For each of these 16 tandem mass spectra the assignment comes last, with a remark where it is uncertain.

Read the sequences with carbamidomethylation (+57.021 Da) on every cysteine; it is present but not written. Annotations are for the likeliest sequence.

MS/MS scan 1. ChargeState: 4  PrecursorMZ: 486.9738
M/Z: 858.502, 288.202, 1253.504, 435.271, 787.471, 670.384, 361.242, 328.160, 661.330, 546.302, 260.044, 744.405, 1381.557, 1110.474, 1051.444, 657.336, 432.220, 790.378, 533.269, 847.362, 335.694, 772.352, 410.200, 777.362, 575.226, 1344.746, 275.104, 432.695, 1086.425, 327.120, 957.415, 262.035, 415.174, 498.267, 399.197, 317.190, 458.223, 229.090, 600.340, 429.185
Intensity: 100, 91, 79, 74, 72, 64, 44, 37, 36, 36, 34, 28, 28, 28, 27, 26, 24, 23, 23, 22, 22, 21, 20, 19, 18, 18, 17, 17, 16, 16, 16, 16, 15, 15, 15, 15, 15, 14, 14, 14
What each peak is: 288.202 [y2 +IR] | 435.271 [y3 +F] | 847.362 [b7] | 1253.504 [b10 +QYD] | 546.302 [y4-17] | 790.378 [y6-17] | 415.174 [b7-18^2+] | 957.415 [b8-18] | 429.185 [int YHQ]
Peptide: SDTDKYHQYDEQFIR
Match confidence: 90%
Calculated mass: 1943.8650 Da
Error: +0.6 ppm
Order taken from the database: S1-H7, Q8-D10, E11-Q12, I14-R15

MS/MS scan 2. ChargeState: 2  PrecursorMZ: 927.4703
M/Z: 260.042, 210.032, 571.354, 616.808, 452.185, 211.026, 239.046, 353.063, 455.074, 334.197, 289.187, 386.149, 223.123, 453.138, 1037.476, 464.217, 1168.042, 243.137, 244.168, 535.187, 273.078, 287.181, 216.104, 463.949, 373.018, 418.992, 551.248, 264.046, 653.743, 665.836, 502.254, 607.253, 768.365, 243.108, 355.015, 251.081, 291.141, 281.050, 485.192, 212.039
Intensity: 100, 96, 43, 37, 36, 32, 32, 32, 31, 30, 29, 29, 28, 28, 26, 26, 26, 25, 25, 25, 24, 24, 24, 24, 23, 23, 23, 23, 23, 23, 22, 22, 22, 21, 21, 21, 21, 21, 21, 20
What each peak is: 243.137 [b2 +EI] | 616.808 [y12-18^2+]
Peptide: EIIFTSGATESNNMVLK
Match confidence: 60%

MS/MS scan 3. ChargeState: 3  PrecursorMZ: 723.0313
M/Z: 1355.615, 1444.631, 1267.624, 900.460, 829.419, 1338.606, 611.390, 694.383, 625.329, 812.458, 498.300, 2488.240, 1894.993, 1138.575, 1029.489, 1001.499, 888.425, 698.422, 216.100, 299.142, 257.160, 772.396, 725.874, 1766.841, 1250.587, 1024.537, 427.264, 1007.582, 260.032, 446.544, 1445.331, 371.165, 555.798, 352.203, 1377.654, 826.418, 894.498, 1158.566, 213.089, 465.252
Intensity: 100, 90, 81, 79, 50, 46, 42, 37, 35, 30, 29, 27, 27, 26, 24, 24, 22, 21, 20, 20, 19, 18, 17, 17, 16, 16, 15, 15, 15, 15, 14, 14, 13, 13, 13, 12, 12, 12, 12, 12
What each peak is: 625.329 [y5] | 772.396 [y6 +F] | 829.419 [y7 +G] | 900.460 [y8 +A] | 1029.489 [y9 +E] | 1355.615 [y12 +PDN] | 257.160 [b2 +KQ] | 427.264 [b4 +AV] | 498.300 [b5 +A] | 611.390 [b6 +I] | 698.422 [b7 +S] | 812.458 [b8 +N] | 1024.537 [b10 +PD] | 1138.575 [b11 +N] | 1267.624 [b12 +E] | 1338.606 [y12-17] | 1250.587 [b12-17] | 1377.654 [b14-18]
Peptide: KQAVAISNPDNEAGFSSIYR
Match confidence: 99%
Calculated mass: 2166.0705 Da
Error: +0.7 ppm
Order taken from the database: K1-Q2, A3-V4, P9-D10, S16-R20

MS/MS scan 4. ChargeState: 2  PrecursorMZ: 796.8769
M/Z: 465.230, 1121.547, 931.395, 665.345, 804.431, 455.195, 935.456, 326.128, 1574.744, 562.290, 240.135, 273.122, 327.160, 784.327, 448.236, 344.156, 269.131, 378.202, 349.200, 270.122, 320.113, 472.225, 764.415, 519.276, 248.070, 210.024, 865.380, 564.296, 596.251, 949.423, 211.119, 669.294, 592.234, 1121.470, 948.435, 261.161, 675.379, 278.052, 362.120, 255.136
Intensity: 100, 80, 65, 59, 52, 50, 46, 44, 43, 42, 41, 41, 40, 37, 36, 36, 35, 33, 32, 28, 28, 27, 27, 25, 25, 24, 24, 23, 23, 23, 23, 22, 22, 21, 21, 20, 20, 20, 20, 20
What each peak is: 562.290 [y5] | 675.379 [y6 +L] | 804.431 [y7 +E] | 935.456 [y8 +M] | 1121.547 [y9 +W] | 344.156 [b4] | 455.195 [b5-17]
Peptide: QASGQWMELNSVSR
Match confidence: 90%
Calculated mass: 1591.7413 Da
Error: -1.3 ppm
Order taken from the database: Q1-G4, N10-R14

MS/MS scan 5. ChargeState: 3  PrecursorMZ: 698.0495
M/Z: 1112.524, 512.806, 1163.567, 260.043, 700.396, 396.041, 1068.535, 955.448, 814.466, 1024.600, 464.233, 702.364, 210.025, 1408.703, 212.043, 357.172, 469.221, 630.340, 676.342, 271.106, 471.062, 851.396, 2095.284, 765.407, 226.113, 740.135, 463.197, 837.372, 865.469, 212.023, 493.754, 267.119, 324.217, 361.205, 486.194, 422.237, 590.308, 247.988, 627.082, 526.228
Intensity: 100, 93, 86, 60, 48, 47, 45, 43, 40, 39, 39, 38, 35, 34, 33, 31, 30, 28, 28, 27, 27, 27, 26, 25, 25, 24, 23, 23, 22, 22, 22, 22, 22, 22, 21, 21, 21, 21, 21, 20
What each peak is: 630.340 [y6] | 814.466 [y8 +LA] | 1024.600 [y10 +PL] | 512.806 [y10^2+] | 955.448 [b9] | 1068.535 [b10 +I] | 469.221 [b9-18^2+]
Peptide: GFSGKEVSYIPLLAIDASPK
Match confidence: 60%

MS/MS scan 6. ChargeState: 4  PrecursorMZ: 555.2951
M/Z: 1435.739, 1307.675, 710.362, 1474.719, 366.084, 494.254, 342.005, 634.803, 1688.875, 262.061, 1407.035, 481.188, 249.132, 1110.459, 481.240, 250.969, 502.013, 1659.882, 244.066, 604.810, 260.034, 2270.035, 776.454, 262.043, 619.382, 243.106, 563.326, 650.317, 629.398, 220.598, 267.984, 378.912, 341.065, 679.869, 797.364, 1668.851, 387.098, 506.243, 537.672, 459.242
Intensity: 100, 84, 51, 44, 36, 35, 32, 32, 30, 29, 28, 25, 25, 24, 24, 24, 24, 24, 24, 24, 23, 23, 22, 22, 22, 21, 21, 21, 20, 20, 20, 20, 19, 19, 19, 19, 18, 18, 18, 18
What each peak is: 629.398 [y5] | 776.454 [y6 +F] | 650.317 [b5-18]
Peptide: KYFQTEYPQSGLFIQLQK
Match confidence: 60%

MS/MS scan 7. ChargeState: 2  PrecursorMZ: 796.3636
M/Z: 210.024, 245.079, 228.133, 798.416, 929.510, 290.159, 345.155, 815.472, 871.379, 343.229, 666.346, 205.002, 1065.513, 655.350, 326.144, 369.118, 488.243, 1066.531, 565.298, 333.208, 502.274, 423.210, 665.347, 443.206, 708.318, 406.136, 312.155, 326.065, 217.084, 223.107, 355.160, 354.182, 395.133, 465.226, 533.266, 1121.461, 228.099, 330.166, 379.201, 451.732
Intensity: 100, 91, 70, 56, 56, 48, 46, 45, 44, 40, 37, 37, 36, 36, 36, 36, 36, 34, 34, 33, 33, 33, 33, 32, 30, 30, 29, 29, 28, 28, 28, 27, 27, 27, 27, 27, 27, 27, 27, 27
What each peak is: 708.318 [y7] | 871.379 [y8 +Y] | 1121.461 [y10 +SY] | 245.079 [b2 +ED] | 488.243 [y5-18] | 217.084 [a2] | 330.166 [a3]
Peptide: EDLLSYYSDTGSNK
Match confidence: 90%
Calculated mass: 1590.7049 Da
Error: +4.8 ppm
Order taken from the database: E1-D2, S5-Y6, S8-K14

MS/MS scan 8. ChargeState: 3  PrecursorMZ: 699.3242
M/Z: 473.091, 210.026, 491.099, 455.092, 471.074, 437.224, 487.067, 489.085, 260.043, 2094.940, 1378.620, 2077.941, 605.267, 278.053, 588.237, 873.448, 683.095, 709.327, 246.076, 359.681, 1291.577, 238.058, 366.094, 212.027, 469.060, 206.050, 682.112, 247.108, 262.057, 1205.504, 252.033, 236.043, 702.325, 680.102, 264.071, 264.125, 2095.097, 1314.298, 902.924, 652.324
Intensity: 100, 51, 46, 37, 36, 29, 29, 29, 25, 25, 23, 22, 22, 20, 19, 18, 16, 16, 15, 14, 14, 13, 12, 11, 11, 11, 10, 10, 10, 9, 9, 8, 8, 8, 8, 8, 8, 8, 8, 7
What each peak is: 873.448 [y7] | 437.224 [y7^2+] | 1291.577 [y11] | 1378.620 [y12 +S] | 902.924 [y16^2+] | 605.267 [b5] | 588.237 [b5-17] | 1205.504 [b11-18]
Peptide: QYQNALSESSDPYDTHLK
Match confidence: 90%
Calculated mass: 2094.9494 Da
Error: +0.6 ppm
Order taken from the database: Q1-Y2, Q3-A5, E8-D11, P12-K18

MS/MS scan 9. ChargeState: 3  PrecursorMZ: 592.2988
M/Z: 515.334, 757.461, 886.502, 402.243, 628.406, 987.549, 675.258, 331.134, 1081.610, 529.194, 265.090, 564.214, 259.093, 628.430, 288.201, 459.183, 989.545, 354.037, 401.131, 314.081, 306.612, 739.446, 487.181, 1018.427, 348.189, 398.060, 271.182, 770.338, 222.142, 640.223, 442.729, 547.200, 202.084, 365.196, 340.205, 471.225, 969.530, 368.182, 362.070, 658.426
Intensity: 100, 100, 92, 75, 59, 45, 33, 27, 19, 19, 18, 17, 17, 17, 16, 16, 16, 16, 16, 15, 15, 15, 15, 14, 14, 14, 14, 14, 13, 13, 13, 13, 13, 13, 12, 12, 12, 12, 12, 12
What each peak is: 288.201 [y2 +LR] | 402.243 [y3 +N] | 515.334 [y4 +L] | 628.406 [y5 +L] | 757.461 [y6 +E] | 886.502 [y7 +E] | 987.549 [y8 +T] | 547.200 [b5] | 675.258 [b6 +Q] | 1018.427 [b9 +LTE] | 739.446 [y6-18] | 969.530 [y8-18] | 401.131 [b4-17] | 529.194 [b5-18] | 770.338 [b7-18] | 202.084 [int SN] | 259.093 [int EE] | 459.183 [int SNEQ]
Peptide: DTSNEQLTEELLNLR
Match confidence: 99%
Calculated mass: 1773.8745 Da
Error: +0.1 ppm
Order taken from the database: D1-E5, L14-R15

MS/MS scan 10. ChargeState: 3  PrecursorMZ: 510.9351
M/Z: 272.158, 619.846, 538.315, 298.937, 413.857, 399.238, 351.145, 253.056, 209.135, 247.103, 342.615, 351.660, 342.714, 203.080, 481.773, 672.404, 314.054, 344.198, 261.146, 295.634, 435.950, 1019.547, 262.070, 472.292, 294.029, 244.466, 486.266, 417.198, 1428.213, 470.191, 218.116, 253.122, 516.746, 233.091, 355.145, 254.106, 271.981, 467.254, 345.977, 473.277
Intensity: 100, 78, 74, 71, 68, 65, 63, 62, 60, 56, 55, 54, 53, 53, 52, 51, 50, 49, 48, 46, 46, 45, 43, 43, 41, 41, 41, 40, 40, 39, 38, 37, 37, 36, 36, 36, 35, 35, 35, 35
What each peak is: 481.773 [y8^2+] | 538.315 [y9^2+ +L] | 619.846 [y10^2+ +Y]
Peptide: EYYLM[Oxidation]EQLKGIK
Match confidence: 90%
Calculated mass: 1529.7800 Da
Error: +2.3 ppm
Order taken from the database: E1-Y2, M5-K12

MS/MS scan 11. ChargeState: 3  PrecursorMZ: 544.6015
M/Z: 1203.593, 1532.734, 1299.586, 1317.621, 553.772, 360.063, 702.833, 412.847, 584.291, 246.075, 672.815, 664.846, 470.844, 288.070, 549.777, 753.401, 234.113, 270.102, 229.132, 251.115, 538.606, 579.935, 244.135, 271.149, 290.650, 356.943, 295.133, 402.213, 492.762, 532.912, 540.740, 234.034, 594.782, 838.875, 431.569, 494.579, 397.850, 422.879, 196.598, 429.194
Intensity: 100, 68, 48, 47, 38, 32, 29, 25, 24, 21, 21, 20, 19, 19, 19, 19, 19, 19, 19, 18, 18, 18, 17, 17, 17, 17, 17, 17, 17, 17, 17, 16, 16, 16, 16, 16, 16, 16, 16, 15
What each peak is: 290.650 [y5^2+] | 553.772 [y10^2+] | 1203.593 [y11 +P] | 1317.621 [y12 +N] | 702.833 [y13^2+ +S] | 1532.734 [y15 +GA] | 196.598 [y3-17^2+] | 538.606 [prec-18^3+]
Peptide: VGASNPPGRSENGFSR
Match confidence: 90%
Calculated mass: 1630.7812 Da
Error: +0.9 ppm
Order taken from the database: G2-A3, P7-E11, N12-R16

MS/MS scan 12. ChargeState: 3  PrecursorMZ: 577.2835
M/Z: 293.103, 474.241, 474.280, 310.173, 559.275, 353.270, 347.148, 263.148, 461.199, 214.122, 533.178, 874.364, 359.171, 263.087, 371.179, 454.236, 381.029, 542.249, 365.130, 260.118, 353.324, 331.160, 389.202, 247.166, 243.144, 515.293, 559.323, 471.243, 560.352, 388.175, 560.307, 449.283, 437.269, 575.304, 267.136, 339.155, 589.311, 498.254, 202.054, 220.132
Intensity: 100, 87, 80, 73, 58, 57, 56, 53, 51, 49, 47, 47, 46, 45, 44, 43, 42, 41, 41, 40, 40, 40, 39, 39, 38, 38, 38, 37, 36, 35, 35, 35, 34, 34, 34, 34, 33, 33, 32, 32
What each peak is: 389.202 [y6^2+] | 471.243 [b4]
Peptide: LDELTAYFIEQMEK
Match confidence: 40%

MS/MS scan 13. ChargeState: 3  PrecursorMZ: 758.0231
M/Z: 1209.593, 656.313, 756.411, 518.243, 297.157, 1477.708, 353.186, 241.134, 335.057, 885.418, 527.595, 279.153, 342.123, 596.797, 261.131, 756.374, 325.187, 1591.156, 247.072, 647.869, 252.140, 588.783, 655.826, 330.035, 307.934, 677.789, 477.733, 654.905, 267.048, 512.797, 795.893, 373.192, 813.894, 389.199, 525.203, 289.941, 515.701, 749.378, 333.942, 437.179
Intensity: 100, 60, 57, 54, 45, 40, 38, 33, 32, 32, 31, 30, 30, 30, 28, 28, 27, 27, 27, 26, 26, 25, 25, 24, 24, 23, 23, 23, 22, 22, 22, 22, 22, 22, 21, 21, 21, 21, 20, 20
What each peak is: 885.418 [y7] | 1209.593 [y10 +PQV] | 655.826 [y11^2+ +T] | 596.797 [y10-17^2+]
Peptide: SNENTTESVTPQVTNEQHTR
Match confidence: 60%

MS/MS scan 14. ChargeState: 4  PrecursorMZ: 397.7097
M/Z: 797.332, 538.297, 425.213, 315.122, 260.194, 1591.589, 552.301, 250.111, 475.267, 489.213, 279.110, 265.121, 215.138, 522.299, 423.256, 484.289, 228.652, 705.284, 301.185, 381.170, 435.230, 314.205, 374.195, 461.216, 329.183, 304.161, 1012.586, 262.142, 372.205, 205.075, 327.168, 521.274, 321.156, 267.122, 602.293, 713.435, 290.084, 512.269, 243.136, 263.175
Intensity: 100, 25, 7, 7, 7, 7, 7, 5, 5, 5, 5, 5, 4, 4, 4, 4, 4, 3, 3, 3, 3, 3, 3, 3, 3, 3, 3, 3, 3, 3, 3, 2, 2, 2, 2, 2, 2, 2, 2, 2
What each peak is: none made
Peptide: no confident match

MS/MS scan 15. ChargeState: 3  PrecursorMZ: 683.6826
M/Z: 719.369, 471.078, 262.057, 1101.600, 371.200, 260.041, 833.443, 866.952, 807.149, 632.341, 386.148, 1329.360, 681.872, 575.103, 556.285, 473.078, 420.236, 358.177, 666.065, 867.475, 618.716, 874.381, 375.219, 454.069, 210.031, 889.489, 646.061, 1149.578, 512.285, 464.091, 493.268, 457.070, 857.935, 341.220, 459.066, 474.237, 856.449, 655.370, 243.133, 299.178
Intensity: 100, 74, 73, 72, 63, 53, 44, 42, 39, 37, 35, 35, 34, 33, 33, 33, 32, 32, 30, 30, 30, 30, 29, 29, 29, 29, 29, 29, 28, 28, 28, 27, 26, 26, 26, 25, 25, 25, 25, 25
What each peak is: none made
Peptide: no reliable match

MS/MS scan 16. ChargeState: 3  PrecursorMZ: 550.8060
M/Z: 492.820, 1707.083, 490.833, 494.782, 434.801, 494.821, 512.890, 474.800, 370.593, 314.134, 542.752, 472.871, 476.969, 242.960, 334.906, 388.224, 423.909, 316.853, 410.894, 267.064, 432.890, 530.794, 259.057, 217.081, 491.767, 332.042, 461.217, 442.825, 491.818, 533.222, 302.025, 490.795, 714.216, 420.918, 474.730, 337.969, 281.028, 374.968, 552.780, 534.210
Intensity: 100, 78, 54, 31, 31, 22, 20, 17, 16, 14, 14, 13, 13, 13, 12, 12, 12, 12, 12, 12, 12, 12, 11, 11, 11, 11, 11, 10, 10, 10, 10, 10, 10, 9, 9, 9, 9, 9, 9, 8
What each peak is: none made
Peptide: none found

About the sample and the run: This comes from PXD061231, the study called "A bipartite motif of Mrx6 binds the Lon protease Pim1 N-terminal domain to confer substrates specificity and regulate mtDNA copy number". In terms of species, the sample is from Saccharomyces cerevisiae. Proteolysis: trypsin. Spectra from impact II. These are deconvoluted peaks, so an ion of higher charge, the precursor included, can appear at its 1+ m/z.